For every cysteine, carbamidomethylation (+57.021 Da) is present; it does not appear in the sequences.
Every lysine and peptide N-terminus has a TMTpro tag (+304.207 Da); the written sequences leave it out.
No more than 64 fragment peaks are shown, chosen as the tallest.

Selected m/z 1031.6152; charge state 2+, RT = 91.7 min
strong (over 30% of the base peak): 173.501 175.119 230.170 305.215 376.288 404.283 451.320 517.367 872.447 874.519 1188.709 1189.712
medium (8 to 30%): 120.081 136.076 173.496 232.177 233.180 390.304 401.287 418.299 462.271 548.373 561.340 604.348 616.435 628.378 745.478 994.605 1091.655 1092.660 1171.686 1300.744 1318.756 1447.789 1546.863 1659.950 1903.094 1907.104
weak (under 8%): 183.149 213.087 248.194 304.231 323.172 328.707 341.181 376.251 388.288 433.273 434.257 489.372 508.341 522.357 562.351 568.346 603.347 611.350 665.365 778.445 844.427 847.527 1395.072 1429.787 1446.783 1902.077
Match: VLVEEPPPGLVPGVSIR 0.99
Modified residues: only the fixed ones
Chemical formula: C89[13C]7H161N21[15N]2O26
Intensity explained: 45%
Bonds covered: 9 of 16
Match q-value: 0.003
Organism: Rattus norvegicus
Order taken from the database: P8-V11, P12-I16
Peak annotations:
ion	m/z
y1+	175.12
y6+	628.38
y10+	994.61
y11+	1091.66
y12+	1188.71
y14+	1446.78
b1+	404.28
b2+	517.37
b3+	616.44
b4+	745.48
b5+	874.52
y6-NH3+	611.35
y12-NH3+	1171.69
a1+	376.29
a2+	489.37
int(PGVS)	341.18
int(PPPGL)	462.27
int(PPPGLV)	561.34
cleaved tag	305.22
y14+ M+1	1447.79

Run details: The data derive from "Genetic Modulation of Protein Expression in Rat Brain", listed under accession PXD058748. Sample source (organism): Rattus norvegicus. Sample conditions: material: whole brain. The proteins underwent trypsin digestion. The peptide ions were fragmented by HCD; the mass spectrometer was Orbitrap Fusion.